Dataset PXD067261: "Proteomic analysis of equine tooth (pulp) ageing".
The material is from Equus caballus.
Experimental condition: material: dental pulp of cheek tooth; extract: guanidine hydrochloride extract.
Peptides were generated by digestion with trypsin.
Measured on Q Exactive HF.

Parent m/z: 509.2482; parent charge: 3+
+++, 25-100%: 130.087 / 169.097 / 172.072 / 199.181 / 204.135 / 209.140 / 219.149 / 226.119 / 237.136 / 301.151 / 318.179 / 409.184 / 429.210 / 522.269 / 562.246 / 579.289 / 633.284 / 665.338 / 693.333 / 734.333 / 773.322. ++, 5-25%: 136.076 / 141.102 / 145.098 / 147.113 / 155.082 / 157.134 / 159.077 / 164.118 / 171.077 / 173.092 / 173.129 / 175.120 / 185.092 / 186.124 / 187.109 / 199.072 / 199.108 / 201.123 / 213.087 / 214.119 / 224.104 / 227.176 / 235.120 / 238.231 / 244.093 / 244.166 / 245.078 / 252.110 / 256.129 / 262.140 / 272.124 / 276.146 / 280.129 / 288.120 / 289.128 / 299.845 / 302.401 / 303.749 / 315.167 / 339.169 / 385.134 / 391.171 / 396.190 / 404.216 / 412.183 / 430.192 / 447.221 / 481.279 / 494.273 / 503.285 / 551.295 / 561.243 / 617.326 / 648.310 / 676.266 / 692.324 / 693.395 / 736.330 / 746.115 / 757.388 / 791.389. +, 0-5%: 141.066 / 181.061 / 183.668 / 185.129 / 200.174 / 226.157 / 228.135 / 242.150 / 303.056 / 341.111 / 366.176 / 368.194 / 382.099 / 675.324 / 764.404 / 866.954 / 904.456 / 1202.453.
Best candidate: HVGDLGNVTADENGK (confidence 99%)
Modified residues: none
Elemental formula: C62H100N20O25
Monoisotopic mass: 1524.7168 Da
Error: +3.9 ppm
Intensity explained: 62%
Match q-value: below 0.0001
Neutral mass: 1524.723 Da
Ion assignments:
y1-NH3	130.087
int(TA-CO)	145.098
y1	147.113
int(TA-H2O)	155.082
int(GN)	172.072
int(TA)	173.092
int(VT-CO)	173.129
y2-H2O	186.124
y2-NH3	187.109
int(VT)	201.123
y2	204.135
a2	209.140
int(NV)	214.119
b2	237.136
int(EN)	244.093
int(DE)	245.078
int(VGD)	272.124
b3-H2O	276.146
int(TAD)	288.120
y3-NH3	301.151
int(NVT)	315.167
y3	318.179
b4-H2O	391.171
b4	409.184
y4-H2O	429.210
y4-NH3	430.192
y4	447.221
a5	494.273
b5	522.269
a6	551.295
y5	562.246
b6	579.289
y6	633.284
a7	665.338
b7-H2O	675.324
b7	693.333
y7	734.333